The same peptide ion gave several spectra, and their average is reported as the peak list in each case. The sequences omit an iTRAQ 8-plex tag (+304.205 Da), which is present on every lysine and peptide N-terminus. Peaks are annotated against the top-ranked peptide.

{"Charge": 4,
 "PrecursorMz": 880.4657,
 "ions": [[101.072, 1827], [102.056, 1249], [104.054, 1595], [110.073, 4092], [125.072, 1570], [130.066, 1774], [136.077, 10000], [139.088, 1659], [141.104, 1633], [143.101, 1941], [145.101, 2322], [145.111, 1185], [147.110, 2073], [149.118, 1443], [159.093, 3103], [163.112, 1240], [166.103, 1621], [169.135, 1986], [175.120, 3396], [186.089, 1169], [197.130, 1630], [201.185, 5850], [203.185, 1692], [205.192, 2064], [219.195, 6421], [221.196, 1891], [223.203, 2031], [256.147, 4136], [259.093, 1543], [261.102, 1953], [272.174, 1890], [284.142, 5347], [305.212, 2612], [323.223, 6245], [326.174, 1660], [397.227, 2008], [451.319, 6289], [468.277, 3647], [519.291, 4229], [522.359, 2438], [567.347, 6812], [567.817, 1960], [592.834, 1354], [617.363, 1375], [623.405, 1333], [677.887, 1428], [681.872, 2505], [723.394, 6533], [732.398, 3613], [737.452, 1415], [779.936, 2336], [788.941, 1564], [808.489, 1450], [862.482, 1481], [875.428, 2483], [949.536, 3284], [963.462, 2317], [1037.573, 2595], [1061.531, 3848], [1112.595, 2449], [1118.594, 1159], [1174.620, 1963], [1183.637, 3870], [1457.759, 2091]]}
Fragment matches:
y1 451.32
y2 522.36
y3 623.41
y4 737.45
y5 808.49
b7 1037.57
b7++ 519.29
b8++ 567.82
b10++ 681.87
b11++ 732.40
b12++ 788.94
b13++ 862.48
b12-H2O++ 779.94
int PVE 326.17
Imm-Q 101.07
Imm-E 102.06
Imm-M 104.05
Imm-H 110.07
intact tag 305.21
Proposed peptide: Q[Gln->pyro-Glu]VHASINPVETLFVVDAMTGQDAANTAK
Confidence in the match: 0.90
Mods: cyclisation to pyroglutamate on Q1 | Formula: C140[13C]14H248N40[15N]2O49S | Explained intensity: 27% | Order not fixed by the main ion series: Q1-N7, V9-E10, V14-A23

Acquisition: Sample: Escherichia coli. Fragmented using HCD.